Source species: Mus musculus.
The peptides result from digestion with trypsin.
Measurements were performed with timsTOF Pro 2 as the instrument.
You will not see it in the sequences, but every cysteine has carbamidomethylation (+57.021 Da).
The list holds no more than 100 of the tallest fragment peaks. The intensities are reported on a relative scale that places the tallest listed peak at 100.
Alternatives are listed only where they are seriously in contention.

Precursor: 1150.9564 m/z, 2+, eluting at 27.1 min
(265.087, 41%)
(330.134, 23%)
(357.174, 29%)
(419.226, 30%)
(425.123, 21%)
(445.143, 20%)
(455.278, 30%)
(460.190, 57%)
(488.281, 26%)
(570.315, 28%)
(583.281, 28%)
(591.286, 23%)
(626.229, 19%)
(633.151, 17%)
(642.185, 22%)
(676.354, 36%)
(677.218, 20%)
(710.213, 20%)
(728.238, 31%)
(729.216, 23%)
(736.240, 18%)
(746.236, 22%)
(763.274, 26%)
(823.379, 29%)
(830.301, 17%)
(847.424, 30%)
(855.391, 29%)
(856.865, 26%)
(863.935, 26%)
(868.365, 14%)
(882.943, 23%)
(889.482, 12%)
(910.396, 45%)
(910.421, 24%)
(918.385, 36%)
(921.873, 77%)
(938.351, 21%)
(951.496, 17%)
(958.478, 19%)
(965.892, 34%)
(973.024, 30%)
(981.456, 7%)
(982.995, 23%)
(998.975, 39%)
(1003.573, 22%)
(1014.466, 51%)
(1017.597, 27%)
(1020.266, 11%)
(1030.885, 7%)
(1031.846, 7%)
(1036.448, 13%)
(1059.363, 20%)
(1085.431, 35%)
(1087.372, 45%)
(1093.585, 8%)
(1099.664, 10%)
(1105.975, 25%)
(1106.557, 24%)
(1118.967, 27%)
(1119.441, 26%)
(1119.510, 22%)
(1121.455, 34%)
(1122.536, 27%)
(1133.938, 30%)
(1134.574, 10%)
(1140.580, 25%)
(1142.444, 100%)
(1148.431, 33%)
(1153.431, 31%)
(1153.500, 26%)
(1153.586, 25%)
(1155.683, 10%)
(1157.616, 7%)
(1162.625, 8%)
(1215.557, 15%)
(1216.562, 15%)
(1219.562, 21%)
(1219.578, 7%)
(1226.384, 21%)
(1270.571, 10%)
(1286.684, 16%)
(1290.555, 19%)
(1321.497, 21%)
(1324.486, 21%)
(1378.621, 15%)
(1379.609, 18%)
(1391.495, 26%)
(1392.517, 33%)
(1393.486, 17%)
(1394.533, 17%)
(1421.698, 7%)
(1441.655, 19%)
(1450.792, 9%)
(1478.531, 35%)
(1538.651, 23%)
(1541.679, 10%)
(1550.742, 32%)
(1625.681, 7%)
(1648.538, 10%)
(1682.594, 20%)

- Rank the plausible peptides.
  NQESCGSCYSFASM(ox)GMLEAR
Confidence: 95%
Also possible: none

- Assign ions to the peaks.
  488.281 y4, 676.354 y6, 746.236 b7-NH3, 763.274 b7, 823.379 y7, 910.421 y8, 921.873 y16^2, 981.456 y9, 1085.431 y19-NH3^2, 1118.967 precursor-CH4SO^2, 1142.444 precursor-NH3^2, 1215.557 y11, 1216.562 y11 isotope, 1378.621 y12, 1391.495 b12, 1478.531 b13, 1538.651 y13, 1625.681 y14, 1682.594 b15

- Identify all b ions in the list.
  b7, b12, b13 and b15.

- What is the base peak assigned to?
  Assignment for m/z 1142.444: precursor-NH3^2, i.e. the whole peptide after loss of ammonia.